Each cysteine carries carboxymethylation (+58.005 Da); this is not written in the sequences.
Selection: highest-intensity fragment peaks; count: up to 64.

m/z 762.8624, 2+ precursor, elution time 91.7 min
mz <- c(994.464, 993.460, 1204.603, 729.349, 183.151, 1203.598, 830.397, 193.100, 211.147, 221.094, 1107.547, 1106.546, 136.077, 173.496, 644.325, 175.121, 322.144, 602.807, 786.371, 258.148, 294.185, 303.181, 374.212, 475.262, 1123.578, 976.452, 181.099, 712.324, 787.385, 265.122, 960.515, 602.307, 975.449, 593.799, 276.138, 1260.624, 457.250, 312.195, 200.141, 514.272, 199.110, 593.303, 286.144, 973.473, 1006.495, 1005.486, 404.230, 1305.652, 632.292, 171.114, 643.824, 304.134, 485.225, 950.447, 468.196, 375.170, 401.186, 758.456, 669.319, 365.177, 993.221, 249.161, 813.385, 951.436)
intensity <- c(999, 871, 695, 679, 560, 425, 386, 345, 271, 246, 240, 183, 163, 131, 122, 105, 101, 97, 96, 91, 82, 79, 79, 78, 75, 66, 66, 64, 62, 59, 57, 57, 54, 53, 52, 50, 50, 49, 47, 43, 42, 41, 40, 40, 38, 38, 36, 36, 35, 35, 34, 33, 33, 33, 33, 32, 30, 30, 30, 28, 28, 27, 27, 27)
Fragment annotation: y1 175.121; y3 485.225; y4 632.292; y5 729.349; y6 830.397; y7 993.460; y8 1106.546; y9 1203.598; y9^2+ 602.307; b2 221.094; b3 322.144; y3-NH3 468.196; y5-NH3 712.324; y7-H2O 975.449; y9-H2O^2+ 593.303; y10-H2O^2+ 643.824; b3-H2O 304.134; b4-H2O 401.186; b5-H2O 514.272; a2 193.100; int(TP-CO) 171.114; int(TP-H2O) 181.099; int(PI-CO) 183.151; int(TP) 199.110; int(PI) 211.147; int(YT) 265.122; int(TPI-H2O) 294.185; int(TPI) 312.195; int(PIY) 374.212; int(YTPI) 475.262; immonium Y 136.077; y9-H2O^2+ M+1 593.799; y7 M+1 994.464; y8 M+1 1107.547
Leading candidate: GYTPIYTPFFM[Dioxidation]R
Posterior probability: 90%
Modified residues: dioxidation on M11
Theoretical neutral mass: 1523.7119 Da
Bond coverage: 9 of 11
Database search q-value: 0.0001
Measured neutral mass: 1523.710 Da
Order not shown by the fragments: G1-Y2, F10-M11

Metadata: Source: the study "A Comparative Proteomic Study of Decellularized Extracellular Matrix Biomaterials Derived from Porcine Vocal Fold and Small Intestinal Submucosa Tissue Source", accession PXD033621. The sample originates from Sus scrofa. Vocal fold dECM made by NaCl lysis, nuclease and isopropanol washes, then cryomilling. Lysates run as a single stacking gel band, reduced with DTT, alkylated with iodoacetic acid, trypsin digested. Nano-LC C18 3 h gradient, Orbitrap Fusion, HCD top speed. Recorded for this sample: material: small intestinal submucosa; treatment: decellularized (commercial). The peptides come from proteins digested with trypsin. These spectra were measured on Orbitrap Fusion.